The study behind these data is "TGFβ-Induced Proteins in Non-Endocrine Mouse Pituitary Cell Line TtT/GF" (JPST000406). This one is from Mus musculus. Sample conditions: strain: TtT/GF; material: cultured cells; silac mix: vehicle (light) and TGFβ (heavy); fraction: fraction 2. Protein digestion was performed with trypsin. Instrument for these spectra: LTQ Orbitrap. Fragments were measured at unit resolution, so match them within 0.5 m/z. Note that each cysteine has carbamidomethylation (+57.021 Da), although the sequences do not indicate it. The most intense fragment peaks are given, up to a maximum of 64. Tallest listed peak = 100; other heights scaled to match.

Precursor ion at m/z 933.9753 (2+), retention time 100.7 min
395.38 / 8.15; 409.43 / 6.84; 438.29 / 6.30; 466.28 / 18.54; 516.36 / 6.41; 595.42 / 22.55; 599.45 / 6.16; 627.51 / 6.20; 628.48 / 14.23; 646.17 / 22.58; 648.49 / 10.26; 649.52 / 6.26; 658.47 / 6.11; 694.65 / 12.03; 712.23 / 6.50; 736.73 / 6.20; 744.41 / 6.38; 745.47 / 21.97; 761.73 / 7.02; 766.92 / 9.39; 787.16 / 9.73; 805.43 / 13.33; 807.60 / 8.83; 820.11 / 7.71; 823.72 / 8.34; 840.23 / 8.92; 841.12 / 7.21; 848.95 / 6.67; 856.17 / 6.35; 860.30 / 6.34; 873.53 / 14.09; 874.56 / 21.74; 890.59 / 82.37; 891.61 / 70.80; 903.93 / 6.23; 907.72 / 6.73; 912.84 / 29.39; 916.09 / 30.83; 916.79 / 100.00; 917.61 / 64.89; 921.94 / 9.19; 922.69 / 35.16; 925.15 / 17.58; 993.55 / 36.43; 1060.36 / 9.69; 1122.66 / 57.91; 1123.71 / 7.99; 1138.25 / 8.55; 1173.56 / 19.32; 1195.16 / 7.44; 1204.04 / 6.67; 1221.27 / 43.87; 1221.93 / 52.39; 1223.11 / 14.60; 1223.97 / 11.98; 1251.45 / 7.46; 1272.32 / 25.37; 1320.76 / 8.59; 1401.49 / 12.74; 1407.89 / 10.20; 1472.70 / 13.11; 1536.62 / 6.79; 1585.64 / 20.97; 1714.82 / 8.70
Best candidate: GLCESVVEADLVEALEK(+6)
Reliability: 0.99
Modified residues: a heavy SILAC label on K17
Molecular formula: C73[13C]6H133N19O30S
Mass error: -1.5 ppm
Share of listed intensity explained: 42%
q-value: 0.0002
Source protein: Heterogeneous nuclear ribonucleoprotein L-like (Hnrnpll, Q921F4)
Taxon: Mus musculus
Order not shown by the fragments: G1-L2
Explained peaks: y3 395.38, y4 466.28, y5 595.42, b6-H2O 628.48, b6 646.17, y6 694.65, b7 745.47, y7 807.60, y15++ 848.95, b8 874.56, y8 922.69, precursor-H2O++ 925.15, y9 993.55, b10 1060.36, y10 1122.66, y10 M+1 1123.71, b11 1173.56, y11 1221.93, y11 M+1 1223.11, y12 1320.76, b13 1401.49, y13 1407.89, b14 1472.70, y14 1536.62, b15 1585.64, b16 1714.82